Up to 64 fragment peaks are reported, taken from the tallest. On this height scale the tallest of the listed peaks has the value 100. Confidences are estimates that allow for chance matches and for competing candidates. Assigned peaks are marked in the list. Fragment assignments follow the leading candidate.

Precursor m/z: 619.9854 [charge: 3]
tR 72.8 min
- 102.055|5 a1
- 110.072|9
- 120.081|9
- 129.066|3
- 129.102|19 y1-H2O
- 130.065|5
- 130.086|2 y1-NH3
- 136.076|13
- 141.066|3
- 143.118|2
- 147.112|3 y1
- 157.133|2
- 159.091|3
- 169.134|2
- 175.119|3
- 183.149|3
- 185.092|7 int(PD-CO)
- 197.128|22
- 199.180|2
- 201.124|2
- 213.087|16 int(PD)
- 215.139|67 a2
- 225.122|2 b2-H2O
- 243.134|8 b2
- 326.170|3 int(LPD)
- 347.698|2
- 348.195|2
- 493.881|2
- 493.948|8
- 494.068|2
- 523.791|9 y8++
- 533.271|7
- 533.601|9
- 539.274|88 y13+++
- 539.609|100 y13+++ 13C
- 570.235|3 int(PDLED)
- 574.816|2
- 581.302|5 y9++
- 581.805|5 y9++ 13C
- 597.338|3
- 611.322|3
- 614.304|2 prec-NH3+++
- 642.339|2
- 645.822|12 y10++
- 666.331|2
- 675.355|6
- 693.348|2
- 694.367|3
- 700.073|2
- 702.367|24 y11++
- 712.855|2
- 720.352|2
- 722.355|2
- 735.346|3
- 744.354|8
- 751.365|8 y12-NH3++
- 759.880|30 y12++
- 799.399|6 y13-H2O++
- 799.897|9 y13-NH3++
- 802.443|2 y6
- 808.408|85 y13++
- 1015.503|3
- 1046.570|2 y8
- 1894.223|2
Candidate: ELPDLEDLMKRENQK (firm)
Modifications: none; Elemental formula: C78H132N22O28S; Mass error: +2.2 ppm; Matched intensity: 77%; Cleavages seen: 8 of 14; Protein match: Glyoxalase domain-containing protein 4 (GLOD4, Q9HC38); Residues: 225-239; Species: Homo sapiens; Residues the ladder does not order: E1-L2, L8-M9, K10-Q14

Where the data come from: The biological source of the sample is Homo sapiens. The sample: clinical group: acute myeloid leukemia; method: Q Exactive LC-MS/MS. Proteolytic enzyme: trypsin. Precursor fragmentation: HCD.